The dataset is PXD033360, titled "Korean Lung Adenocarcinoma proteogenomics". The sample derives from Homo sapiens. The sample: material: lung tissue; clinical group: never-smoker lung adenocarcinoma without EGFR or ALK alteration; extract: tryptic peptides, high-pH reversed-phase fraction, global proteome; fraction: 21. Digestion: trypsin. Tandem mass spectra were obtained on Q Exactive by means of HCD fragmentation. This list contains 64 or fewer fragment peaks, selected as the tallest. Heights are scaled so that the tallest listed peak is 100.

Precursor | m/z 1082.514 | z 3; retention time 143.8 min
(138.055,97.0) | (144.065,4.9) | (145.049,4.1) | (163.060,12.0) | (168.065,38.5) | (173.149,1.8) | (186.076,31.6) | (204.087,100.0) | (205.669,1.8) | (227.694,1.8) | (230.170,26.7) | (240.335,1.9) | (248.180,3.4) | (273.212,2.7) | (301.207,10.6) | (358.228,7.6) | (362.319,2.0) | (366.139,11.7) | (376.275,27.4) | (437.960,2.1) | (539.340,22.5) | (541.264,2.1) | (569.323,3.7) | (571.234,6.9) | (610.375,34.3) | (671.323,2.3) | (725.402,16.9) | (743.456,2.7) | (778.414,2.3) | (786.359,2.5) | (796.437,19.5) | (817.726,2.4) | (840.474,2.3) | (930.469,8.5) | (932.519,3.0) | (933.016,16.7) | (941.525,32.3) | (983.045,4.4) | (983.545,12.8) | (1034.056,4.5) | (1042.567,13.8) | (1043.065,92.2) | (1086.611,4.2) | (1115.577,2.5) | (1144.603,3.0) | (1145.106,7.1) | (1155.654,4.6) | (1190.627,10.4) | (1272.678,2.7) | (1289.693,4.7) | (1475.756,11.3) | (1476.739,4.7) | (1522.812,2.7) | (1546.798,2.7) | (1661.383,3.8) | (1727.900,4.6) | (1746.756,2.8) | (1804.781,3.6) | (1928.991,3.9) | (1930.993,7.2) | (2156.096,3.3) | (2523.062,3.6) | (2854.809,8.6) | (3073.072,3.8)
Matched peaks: 376.275 [y1+ +K[TMT6plex]], 539.340 [y2+ +Y], 610.375 [y3+ +A], 725.402 [y4+ +D], 796.437 [y5+ +A], 1042.567 [y7+ +FV], 1155.654 [y8+ +L], 301.207 [b1+ +[TMT6plex]-A], 358.228 [b2+ +G], 569.323 [b4+ +PN], 840.474 [b7+ +GTL], 1086.611 [b9+ +FV], 1272.678 [b11+ +AD], 273.212 [a1+], 138.055 [HexNAc fragment oxonium], 144.065 [HexNAc fragment oxonium], 168.065 [HexNAc-2H2O oxonium], 186.076 [HexNAc-H2O oxonium], 204.087 [HexNAc oxonium], 366.139 [HexHexNAc oxonium], 941.525 [Y0++], 1043.065 [Y1++], 1144.603 [Y2++], 230.170 [whole tag], 1145.106 [Y2++ M+1]
Top hit: [TMT6plex]-AGPNGTLFVADAYK[TMT6plex], glycosylated (about 1362 Da of glycan, composition uncertain), taking the precursor as the M+1 isotope peak - probable